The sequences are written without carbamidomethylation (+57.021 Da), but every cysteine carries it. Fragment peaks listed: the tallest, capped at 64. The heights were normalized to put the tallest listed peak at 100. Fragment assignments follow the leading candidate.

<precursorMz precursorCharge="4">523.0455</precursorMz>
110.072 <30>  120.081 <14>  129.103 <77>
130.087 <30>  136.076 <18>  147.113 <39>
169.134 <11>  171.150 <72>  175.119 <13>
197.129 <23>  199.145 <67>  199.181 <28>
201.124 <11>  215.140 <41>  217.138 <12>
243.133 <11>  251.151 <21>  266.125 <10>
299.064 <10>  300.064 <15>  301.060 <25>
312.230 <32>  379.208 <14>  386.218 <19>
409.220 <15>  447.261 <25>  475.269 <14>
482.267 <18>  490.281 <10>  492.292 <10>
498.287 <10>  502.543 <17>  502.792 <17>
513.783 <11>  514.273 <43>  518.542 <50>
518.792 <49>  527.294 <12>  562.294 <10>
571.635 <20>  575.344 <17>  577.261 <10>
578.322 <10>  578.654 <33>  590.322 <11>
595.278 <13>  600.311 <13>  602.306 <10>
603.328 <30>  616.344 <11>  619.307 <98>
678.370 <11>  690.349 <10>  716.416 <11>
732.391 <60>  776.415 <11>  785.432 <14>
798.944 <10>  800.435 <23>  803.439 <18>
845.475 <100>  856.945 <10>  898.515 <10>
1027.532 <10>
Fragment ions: 147.11 is y_1, 575.34 is y_5, 1027.53 is y_9, 514.27 is y_9^2, 578.32 is y_10^2, 678.37 is y_12^2, 490.28 is y_13^3, 798.94 is y_14^2, 578.65 is y_15^3, 616.34 is y_16^3, 243.13 is b_2, 129.10 is y_1-H2O, 130.09 is y_1-NH3, 482.27 is y_9-CH4SO^2, 475.27 is b_4-H2O, 603.33 is b_5-H2O, 716.42 is b_6-H2O, 803.44 is b_7-H2O, 856.95 is b_15-H2O^2, 215.14 is a_2, 518.54 is precursor-H2O^4, 518.79 is precursor-NH3^4, 379.21 is int(IHQ), 492.29 is int(IIHQ), 110.07 is immonium H
Best candidate: EIIHQLSIKPM[Oxidation]AHSELVK (prob. 99%)
PTMs: oxidation on M11 | Elemental formula: C93H157N25O27S | Precursor mass error: +6.1 ppm | Explained intensity: 40% | Bonds covered: 9 of 17 | Species: Homo sapiens

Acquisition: The sample was sourced from Homo sapiens. Enzyme: trypsin. Fragmentation mode: HCD.